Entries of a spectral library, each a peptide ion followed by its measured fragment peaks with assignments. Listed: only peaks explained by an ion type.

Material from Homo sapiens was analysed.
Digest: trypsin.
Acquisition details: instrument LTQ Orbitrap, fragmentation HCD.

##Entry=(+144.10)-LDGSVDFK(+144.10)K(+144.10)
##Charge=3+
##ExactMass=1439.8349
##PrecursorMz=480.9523
[145.109, 0.140][tag ion] [230.198, 0.019][a1] [258.193, 0.023][b1] [274.188, 0.010][y1-NH3] [282.209, 0.019][y2^2+] [291.214, 0.298][y1] [355.743, 1.000][y3^2+] [373.220, 0.173][b2] [402.246, 0.052][a3] [404.743, 0.012][y4-NH3^2+]
[413.257, 0.040][y4^2+] [420.272, 0.042][internal FK(+144.10)] [462.791, 0.028][y5^2+] [499.262, 0.015][b4-H2O] [506.306, 0.034][y6^2+] [517.271, 0.013][b4] [525.811, 0.036][y7-H2O^2+] [534.817, 0.329][y7^2+] [563.410, 0.041][y2] [583.324, 0.015][y8-H2O^2+]
[583.819, 0.022][y8-NH3^2+] [592.330, 0.135][y8^2+] [598.330, 0.014][b5-H2O] [710.479, 0.051][y3] [731.368, 0.146][b6] [825.507, 0.024][y4]
END
Assignment confidence: almost certain, 99%

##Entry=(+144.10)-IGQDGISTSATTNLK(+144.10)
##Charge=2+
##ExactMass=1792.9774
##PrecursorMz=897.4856
[145.109, 0.355][tag ion] [230.197, 0.057][a1] [258.192, 0.070][b1] [274.188, 0.049][y1-NH3] [291.214, 0.686][y1] [386.287, 0.025][y2-H2O] [404.298, 0.507][y2] [415.278, 0.159][a3] [443.273, 0.390][b3] [501.315, 0.078][y3-NH3]
[518.341, 0.219][y3] [541.275, 0.025][b4-NH3] [558.299, 1.000][b4] [615.321, 0.342][b5] [619.388, 0.226][y4] [700.410, 0.209][a6] [720.438, 0.133][y5] [728.405, 0.246][b6] [791.474, 0.097][y6] [797.425, 0.070][b7-H2O]
[815.440, 0.034][b7] [878.503, 0.040][y7] [1066.585, 0.039][y9]
END
Assignment confidence: highly likely, 90%

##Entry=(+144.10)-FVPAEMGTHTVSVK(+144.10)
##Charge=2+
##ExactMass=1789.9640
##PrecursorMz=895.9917
[110.071, 0.284][immonium H] [120.080, 0.098][immonium F] [141.102, 0.200][internal PA-CO] [169.097, 0.195][internal PA] [264.186, 0.200][a1] [291.217, 1.000][y1] [292.180, 0.490][b1] [298.138, 0.091][internal PAE] [363.253, 0.104][a2] [390.285, 0.472][y2]
[391.248, 0.191][b2] [459.306, 0.080][y3-H2O] [477.317, 0.963][y3] [552.303, 0.040][y9^2+] [559.339, 0.101][b4] [576.385, 0.338][y4] [607.817, 0.056][y10-H2O^2+] [652.341, 0.041][y11^2+] [659.425, 0.071][y5-H2O] [677.432, 0.430][y5]
[688.380, 0.162][b5] [691.864, 0.151][y12-H2O^2+] [700.869, 0.437][y12^2+] [701.371, 0.488][y12^2+ iso1] [750.405, 0.087][y13^2+] [750.906, 0.120][y13^2+ iso1] [814.493, 0.180][y6] [819.420, 0.049][b6] [972.559, 0.057][y8]
END
Assignment confidence: almost certain, 99%